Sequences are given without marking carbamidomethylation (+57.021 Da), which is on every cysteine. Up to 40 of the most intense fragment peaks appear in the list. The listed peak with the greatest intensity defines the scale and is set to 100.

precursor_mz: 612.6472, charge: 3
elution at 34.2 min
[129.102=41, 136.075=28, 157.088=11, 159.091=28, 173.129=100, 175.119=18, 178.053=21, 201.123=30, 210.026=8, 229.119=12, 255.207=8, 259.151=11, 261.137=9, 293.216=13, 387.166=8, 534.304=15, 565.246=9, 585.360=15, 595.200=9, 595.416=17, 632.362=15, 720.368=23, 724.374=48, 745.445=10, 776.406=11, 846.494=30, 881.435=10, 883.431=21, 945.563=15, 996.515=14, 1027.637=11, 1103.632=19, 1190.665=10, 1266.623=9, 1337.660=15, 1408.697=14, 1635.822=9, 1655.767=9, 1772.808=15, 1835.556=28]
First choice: SIDTDNSGTVTIDELKK (prob. 90%)
Elemental formula: C76H130N20O32; Calculated mass: 1834.9160 Da; Error: +2.1 ppm; Intensity explained: 37%; Bonds covered: 7 of 16; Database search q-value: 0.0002; Protein: non-specific serine/threonine protein kinase (LOC112285859, A0A2K1K5L6); Residues: 389-405; Observed mass: 1834.920 Da
Fragment matches: y1-H2O = 129.102; a2 = 173.129; b2 = 201.123; y5 = 632.362; y6 = 745.445; y7 = 846.494; y8 = 945.563; y10 = 1103.632; y11 = 1190.665; y15 = 1635.822

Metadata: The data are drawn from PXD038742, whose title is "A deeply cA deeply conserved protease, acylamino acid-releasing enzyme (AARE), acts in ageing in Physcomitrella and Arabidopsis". Conditions of this sample: organism: Physcomitrella patens. The digestion used trypsin. Analysis was carried out on Q Exactive.